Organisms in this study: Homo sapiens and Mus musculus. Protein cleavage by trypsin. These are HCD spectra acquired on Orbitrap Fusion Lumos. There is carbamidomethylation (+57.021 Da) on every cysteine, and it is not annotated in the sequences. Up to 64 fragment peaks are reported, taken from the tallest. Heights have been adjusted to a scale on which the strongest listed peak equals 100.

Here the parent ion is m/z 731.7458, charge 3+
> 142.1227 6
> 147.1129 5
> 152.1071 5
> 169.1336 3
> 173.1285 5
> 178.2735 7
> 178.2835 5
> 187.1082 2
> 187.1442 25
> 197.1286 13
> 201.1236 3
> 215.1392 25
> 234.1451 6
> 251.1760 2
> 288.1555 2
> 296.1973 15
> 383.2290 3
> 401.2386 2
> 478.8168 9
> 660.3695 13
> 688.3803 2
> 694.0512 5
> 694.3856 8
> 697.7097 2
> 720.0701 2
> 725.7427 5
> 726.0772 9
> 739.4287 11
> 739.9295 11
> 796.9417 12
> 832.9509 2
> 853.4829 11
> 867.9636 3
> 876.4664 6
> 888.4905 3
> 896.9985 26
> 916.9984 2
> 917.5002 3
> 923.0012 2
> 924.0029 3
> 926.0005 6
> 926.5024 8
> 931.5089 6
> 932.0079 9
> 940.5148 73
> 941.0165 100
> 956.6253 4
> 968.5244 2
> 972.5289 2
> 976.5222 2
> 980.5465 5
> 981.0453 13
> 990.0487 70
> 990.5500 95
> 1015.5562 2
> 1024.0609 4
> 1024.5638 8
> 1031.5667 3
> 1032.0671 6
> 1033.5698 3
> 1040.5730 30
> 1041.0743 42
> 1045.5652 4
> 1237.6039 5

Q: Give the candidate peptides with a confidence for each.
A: LTVSSLDYSRDGLARVILSK
Confidence in the match: confident

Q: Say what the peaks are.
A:
| m/z | ion |
|---|---|
| 147.1129 | y1 |
| 173.1285 | int. TV-CO |
| 187.1082 | int. VS |
| 187.1442 | a2 |
| 197.1286 | b2-H2O |
| 201.1236 | int. TV |
| 215.1392 | b2 |
| 234.1451 | y2 |
| 288.1555 | int. TVS |
| 296.1973 | b3-H2O |
| 383.2290 | b4-H2O |
| 401.2386 | b4 |
| 478.8168 | y9^2 |
| 660.3695 | y18^3 |
| 694.0512 | y19^3 |
| 694.3856 | y19^3 isotope |
| 725.7427 | parent-H2O^3 |
| 726.0772 | parent-NH3^3 |
| 739.4287 | y13^2 |
| 739.9295 | y13^2 isotope |
| 796.9417 | y14^2 |
| 853.4829 | y15^2 |
| 888.4905 | y16-NH3^2 |
| 896.9985 | y16^2 |
| 924.0029 | b17^2 |
| 931.5089 | y17-H2O^2 |
| 932.0079 | y17-NH3^2 |
| 940.5148 | y17^2 |
| 941.0165 | y17^2 isotope |
| 956.6253 | y9 |
| 980.5465 | b18^2 |
| 981.0453 | y18-H2O^2 |
| 990.0487 | y18^2 |
| 990.5500 | y18^2 isotope |
| 1015.5562 | b19-NH3^2 |
| 1024.0609 | b19^2 |
| 1024.5638 | b19^2 isotope |
| 1031.5667 | y19-H2O^2 |
| 1032.0671 | y19-NH3^2 |
| 1040.5730 | y19^2 |
| 1041.0743 | y19^2 isotope |
| 1237.6039 | b11 |